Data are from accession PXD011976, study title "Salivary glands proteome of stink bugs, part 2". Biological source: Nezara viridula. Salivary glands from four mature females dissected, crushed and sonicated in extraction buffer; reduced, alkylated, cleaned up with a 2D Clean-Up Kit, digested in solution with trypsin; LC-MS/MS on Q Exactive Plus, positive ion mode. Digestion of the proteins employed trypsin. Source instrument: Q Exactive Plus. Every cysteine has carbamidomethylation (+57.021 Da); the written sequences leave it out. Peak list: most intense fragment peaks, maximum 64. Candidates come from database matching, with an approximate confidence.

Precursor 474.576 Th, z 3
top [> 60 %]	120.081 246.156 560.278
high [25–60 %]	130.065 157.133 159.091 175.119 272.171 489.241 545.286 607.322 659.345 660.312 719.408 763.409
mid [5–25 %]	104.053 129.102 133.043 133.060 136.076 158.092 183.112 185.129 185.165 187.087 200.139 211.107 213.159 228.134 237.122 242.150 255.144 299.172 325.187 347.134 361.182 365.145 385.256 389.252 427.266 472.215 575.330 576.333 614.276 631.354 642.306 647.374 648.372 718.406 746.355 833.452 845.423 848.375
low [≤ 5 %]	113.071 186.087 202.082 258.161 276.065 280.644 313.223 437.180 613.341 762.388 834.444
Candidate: VLNSYWVAQDAR
Match probability: 0.99
Calculated mass: 1420.7099 Da
Intensity explained: 39%
Bonds covered: 8 of 11
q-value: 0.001
Protein: Ribosomal protein L15 (NEZAVI_LOCUS14548, A0A9P0MW88)
Position in protein: 477-488
Organism: Nezara viridula
Residues the ladder does not order: V1-L2, N3-Y5
Assigned peaks: 175.119 [y1]; 246.156 [y2]; 361.182 [y3]; 489.241 [y4]; 560.278 [y5]; 280.644 [y5 2+]; 659.345 [y6]; 845.423 [y7]; 213.159 [b2]; 158.092 [y1-NH3]; 472.215 [y4-NH3]; 746.355 [b6-NH3]; 185.165 [a2]; 299.172 [int VAQ]; 347.134 [int NSY-H2O]; 365.145 [int NSY]; 437.180 [int SYW]; 136.076 [imm. Y]; 159.091 [imm. W]